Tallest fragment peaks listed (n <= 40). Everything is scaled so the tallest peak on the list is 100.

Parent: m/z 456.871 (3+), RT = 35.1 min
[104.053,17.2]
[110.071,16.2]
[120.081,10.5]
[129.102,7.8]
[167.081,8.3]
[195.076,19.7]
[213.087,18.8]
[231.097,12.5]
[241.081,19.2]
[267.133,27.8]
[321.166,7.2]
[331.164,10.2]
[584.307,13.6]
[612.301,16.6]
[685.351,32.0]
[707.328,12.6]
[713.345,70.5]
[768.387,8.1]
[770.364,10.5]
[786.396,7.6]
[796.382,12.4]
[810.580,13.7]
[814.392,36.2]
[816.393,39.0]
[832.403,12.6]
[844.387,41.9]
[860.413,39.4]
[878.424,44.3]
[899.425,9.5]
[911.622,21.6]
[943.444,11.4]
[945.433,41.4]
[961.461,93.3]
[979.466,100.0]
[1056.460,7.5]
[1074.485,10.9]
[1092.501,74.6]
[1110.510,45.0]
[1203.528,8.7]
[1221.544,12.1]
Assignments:
m/z 267.133: y2
m/z 878.424: y7
m/z 979.466: y8
m/z 1110.510: y9
m/z 860.413: y7-H2O
m/z 961.461: y8-H2O
m/z 1092.501: y9-H2O
m/z 1221.544: y10-H2O
m/z 241.081: b2-H2O
m/z 231.097: a2
m/z 104.053: immonium M
m/z 110.071: immonium H
m/z 120.081: immonium F
Candidates:
1. EEMTGRNFHTF (confidence 0.99)
Modified residues: none
Calculated mass: 1367.5928 Da
Share of listed intensity explained: 50%
Protein: A-kinase anchor protein 17A (AKAP17A, Q02040)
Species: Homo sapiens
Observed mass: 1367.591 Da
Order not fixed by the main ion series: G5-H9, T10-F11

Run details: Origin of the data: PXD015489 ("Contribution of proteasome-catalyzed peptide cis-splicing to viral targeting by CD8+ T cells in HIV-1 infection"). The sample was obtained from Homo sapiens. The study asks whether proteasome-catalyzed peptide cis-splicing generates HLA class I-bound HIV-1 epitopes on infected cells. HLA-I peptides were immunoprecipitated from HIV-1-infected and uninfected human cell lines (C8166 T cells and CD4.221 single HLA allele transfectants) and sequenced de novo by LC-MS/MS to find spliced viral peptides. Recorded for this sample: strain: C8166; material: T cell line cells; treatment: HIV-1 IIIB infection; extract: HLA class I-bound peptides (W6/32 immunoprecipitation). Digestion enzyme: none used. The mass spectrometer used for acquisition was Orbitrap Fusion Lumos.